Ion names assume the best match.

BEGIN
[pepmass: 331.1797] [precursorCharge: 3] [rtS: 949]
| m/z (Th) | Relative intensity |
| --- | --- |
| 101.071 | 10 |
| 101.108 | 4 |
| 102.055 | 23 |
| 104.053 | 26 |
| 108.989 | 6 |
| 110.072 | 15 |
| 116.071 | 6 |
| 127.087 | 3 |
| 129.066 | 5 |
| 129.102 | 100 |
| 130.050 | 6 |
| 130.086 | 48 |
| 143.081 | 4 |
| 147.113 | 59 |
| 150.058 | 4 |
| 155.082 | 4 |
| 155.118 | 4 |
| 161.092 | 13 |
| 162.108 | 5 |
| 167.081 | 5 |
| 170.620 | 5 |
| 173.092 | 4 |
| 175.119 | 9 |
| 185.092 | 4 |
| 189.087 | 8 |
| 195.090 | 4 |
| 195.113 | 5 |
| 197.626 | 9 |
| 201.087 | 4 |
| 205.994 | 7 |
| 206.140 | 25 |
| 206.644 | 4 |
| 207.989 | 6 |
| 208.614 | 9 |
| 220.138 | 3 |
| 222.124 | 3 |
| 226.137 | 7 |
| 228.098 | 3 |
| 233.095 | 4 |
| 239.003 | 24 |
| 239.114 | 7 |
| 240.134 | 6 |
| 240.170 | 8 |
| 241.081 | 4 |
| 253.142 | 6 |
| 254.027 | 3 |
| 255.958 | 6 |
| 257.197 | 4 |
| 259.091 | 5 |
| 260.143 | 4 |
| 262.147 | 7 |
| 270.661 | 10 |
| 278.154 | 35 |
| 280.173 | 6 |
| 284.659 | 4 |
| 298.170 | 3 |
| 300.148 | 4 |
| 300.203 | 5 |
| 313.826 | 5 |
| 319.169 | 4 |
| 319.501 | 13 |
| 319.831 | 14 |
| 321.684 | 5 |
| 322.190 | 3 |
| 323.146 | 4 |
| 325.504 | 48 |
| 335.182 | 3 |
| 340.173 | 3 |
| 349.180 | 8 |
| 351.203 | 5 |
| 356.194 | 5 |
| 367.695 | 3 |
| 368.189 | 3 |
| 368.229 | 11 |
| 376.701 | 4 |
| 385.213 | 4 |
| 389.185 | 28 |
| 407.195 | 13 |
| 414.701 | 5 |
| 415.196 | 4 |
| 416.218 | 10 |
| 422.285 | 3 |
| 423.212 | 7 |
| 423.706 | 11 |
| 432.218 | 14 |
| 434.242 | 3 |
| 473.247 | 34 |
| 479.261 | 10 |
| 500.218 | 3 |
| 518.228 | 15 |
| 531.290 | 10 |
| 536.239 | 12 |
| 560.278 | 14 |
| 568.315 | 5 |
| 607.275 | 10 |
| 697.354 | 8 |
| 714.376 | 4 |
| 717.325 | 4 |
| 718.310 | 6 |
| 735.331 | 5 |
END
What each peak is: 147.113 is y1 +K; 278.154 is y2 +M; 407.195 is y3 +E; 536.239 is y4 +E; 607.275 is y5 +A; 735.331 is y6 +Q; 432.218 is y7^2 +K; 257.197 is b2 +KK; 129.102 is b2^2; 714.376 is b6; 423.212 is b7^2 +M; 130.086 is y1-NH3; 260.143 is y2-H2O; 389.185 is y3-H2O; 518.228 is y4-H2O; 717.325 is y6-H2O; 718.310 is y6-NH3; 423.706 is y7-NH3^2; 240.170 is b2-NH3; 368.229 is b3-NH3; 220.138 is b4-NH3^2; 568.315 is b5-NH3; 284.659 is b5-NH3^2; 697.354 is b6-NH3; 349.180 is b6-NH3^2; 414.701 is b7-NH3^2; 101.108 is a1; 325.504 is p-NH3^3; 173.092 is AE-CO internal; 201.087 is AE internal; 241.081 is EE-H2O internal; 259.091 is EE internal; 101.071 is imm(Q); 102.055 is imm(E); 104.053 is imm(M)
Proposed peptide: KKQAEEMK - 99%
Modified residues: none
Calculated mass: 990.5168 Da
Precursor error: +0.5 ppm
Backbone bonds with an ion: 7 of 7
Source protein: EF-hand domain-containing protein D2 (EFHD2, Q96C19)
Location: 219-226
Organism: Homo sapiens

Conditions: The sample was prepared from Homo sapiens. The sample: strain: HCC1937; material: cells; extract: HLA class I bound peptides (immunoprecipitation); method: Q Exactive. Fragmented using HCD.